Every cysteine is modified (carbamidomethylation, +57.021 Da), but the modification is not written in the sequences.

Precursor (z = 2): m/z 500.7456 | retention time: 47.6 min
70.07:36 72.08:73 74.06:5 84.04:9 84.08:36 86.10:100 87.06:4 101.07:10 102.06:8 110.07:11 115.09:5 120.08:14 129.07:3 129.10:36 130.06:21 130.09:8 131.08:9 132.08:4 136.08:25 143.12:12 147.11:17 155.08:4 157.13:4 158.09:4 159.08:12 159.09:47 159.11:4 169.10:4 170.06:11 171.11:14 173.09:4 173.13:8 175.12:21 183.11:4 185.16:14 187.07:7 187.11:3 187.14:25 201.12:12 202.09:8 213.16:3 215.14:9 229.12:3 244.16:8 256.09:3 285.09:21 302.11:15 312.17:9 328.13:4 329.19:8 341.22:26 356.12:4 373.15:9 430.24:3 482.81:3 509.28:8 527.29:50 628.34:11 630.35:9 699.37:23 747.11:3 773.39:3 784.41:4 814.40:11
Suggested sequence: WDATPTPGR
How sure: 0.99
Calculated mass: 999.4774 Da
Precursor mass error: -0.7 ppm
Explained intensity: 28%
Order not fixed by the main ion series: P7-G8
Peaks accounted for:
70.07 36 P immonium
72.08 73 n/a
74.06 5 T immonium
84.04 9 n/a
84.08 36 n/a
86.10 100 n/a
87.06 4 n/a
101.07 10 n/a
102.06 8 n/a
110.07 11 n/a
115.09 5 n/a
120.08 14 n/a
129.07 3 n/a
129.10 36 n/a
130.06 21 n/a
130.09 8 n/a
131.08 9 n/a
132.08 4 n/a
136.08 25 n/a
143.12 12 n/a
147.11 17 n/a
155.08 4 n/a
157.13 4 n/a
158.09 4 y1-17
159.08 12 n/a
159.09 47 W immonium
159.11 4 n/a
169.10 4 n/a
170.06 11 n/a
171.11 14 n/a
173.09 4 n/a
173.13 8 n/a
175.12 21 y1
183.11 4 n/a
185.16 14 n/a
187.07 7 n/a
187.11 3 n/a
187.14 25 n/a
201.12 12 n/a
202.09 8 n/a
213.16 3 n/a
215.14 9 n/a
229.12 3 n/a
244.16 8 n/a
256.09 3 n/a
285.09 21 n/a
302.11 15 b2
312.17 9 n/a
328.13 4 n/a
329.19 8 y3
341.22 26 n/a
356.12 4 n/a
373.15 9 b3
430.24 3 y4
482.81 3 n/a
509.28 8 y5-18
527.29 50 y5
628.34 11 y6
630.35 9 n/a
699.37 23 y7
747.11 3 n/a
773.39 3 n/a
784.41 4 n/a
814.40 11 y8

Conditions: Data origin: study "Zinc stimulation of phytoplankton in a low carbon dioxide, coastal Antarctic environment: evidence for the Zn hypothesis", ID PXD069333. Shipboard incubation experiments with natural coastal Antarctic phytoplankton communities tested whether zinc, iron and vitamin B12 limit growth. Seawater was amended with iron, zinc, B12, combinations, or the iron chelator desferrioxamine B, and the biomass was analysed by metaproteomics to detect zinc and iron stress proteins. Conditions of this sample: organism: marine phytoplankton community (marine metagenome); material: seawater particulate biomass on GFF filter; setting: coastal Antarctic surface ocean, shipboard incubation; treatment: iron + zinc. For digestion, trypsin was used. Instrument | Orbitrap Fusion.